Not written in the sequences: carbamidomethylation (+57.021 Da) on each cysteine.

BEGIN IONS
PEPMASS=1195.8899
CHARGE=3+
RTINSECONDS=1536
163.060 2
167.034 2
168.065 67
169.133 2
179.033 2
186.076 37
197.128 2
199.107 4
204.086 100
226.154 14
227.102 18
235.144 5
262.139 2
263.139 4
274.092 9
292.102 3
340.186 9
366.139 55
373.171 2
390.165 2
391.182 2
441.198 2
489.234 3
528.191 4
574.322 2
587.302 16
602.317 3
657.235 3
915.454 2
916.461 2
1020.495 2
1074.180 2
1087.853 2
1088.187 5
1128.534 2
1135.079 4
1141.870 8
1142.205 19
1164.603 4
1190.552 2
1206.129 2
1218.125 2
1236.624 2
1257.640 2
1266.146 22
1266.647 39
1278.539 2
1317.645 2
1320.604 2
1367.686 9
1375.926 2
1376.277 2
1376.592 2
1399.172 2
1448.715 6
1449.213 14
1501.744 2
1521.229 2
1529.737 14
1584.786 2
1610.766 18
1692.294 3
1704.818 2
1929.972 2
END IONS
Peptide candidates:
1) VYPELPKPSISSNNSKPVEDK with an N-glycan of about 1257 Da, composition not settled | 0.90
Neutral mass: 3584.648 Da
Fragment ions: {"168.065": "HexNAc-2H2O oxonium", "169.133": "PV-CO internal", "186.076": "HexNAc-H2O oxonium", "197.128": "PV internal", "199.107": "PE-CO internal", "204.086": "HexNAc oxonium", "226.154": "PK internal", "227.102": "PE internal", "235.144": "a(2)", "262.139": "y(2)", "263.139": "b(2)", "340.186": "PEL internal", "366.139": "HexHexNAc oxonium", "373.171": "y(3)-H2O", "390.165": "YPE internal", "391.182": "y(3)", "441.198": "PVED internal", "489.234": "b(4)", "528.191": "Hex2HexNAc oxonium", "574.322": "a(5)", "587.302": "y(5)", "602.317": "b(5)", "1074.180": "Y5 3+", "1164.603": "Y0 2+", "1266.146": "Y1 2+", "1266.647": "Y1 2+ M+1", "1367.686": "Y2 2+", "1448.715": "Y3 2+", "1449.213": "Y3 2+ M+1", "1501.744": "y(14)", "1529.737": "Y4 2+", "1610.766": "Y5 2+"}

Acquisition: Enzymatic digestion was performed using trypsin. Frag. method: HCD.